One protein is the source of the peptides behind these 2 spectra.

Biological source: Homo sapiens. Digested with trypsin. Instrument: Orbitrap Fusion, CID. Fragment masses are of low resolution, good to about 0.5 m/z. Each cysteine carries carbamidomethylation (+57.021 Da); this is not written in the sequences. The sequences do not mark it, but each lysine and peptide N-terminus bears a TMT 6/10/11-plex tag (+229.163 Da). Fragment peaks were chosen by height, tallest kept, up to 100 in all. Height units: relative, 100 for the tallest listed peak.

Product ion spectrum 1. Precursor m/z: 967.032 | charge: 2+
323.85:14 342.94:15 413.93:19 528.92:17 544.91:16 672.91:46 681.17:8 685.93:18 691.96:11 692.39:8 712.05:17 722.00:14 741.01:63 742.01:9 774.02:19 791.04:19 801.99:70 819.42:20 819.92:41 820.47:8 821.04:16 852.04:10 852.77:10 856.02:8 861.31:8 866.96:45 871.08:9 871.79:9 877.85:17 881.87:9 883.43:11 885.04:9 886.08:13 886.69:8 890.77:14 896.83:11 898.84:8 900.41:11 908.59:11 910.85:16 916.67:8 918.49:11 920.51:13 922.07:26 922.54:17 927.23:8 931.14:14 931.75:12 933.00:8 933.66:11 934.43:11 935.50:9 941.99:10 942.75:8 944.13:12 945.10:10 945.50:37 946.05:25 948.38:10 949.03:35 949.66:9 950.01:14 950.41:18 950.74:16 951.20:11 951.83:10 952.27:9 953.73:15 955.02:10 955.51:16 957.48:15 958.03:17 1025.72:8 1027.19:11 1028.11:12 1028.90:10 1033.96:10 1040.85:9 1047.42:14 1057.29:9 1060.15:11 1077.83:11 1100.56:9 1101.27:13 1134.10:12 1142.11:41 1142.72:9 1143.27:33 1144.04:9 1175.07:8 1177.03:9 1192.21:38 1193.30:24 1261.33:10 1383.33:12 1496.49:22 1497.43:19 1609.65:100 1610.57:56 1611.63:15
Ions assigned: 323.85 is y3, 791.04 is y7, 1192.21 is y11, 342.94 is b1, 528.92 is b3, 741.01 is b5, 1027.19 is b8, 1142.11 is b9, 1383.33 is b11, 1496.49 is b12, 1609.65 is b13, 413.93 is a2, 871.08 is a7, 742.01 is b5+i, 1193.30 is y11+i, 1497.43 is b12+i, 1610.57 is b13+i
Peptide call: LVSPDGTQDQLLLPHA
Estimated probability: 0.95

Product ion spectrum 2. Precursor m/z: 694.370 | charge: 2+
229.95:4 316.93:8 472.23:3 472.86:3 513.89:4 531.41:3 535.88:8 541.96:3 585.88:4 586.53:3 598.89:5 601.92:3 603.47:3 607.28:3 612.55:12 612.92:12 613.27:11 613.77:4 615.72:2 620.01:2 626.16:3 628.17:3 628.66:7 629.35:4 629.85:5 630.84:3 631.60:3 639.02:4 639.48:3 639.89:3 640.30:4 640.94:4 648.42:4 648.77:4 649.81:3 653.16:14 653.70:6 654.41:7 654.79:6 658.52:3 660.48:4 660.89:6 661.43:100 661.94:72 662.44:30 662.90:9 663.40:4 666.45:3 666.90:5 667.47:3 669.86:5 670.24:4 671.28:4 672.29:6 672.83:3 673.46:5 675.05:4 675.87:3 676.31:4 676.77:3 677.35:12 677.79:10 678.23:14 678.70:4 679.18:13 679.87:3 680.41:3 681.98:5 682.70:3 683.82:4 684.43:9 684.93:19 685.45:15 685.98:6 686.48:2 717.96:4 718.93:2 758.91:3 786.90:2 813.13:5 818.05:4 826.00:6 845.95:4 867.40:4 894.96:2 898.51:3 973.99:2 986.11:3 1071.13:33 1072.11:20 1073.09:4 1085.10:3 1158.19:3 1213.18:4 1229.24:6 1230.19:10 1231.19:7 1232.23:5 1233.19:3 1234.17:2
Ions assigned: 661.43 is y6, 1071.13 is y11, 316.93 is b1, 541.96 is b4, 670.24 is b5, 653.16 is b5-17, 684.93 is parent-18^2, 1072.11 is y11+i
Peptide call: SPGAQGVCVAGR
Estimated probability: 0.95

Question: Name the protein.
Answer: ADAMTS-like protein 5 (ADAMTSL5, Q6ZMM2).

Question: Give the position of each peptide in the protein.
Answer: SPGAQGVCVAGR (160-171), LVSPDGTQDQLLLPHA (443-458).

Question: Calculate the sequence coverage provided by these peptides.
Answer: That is 28 of 481 residues, so 6%.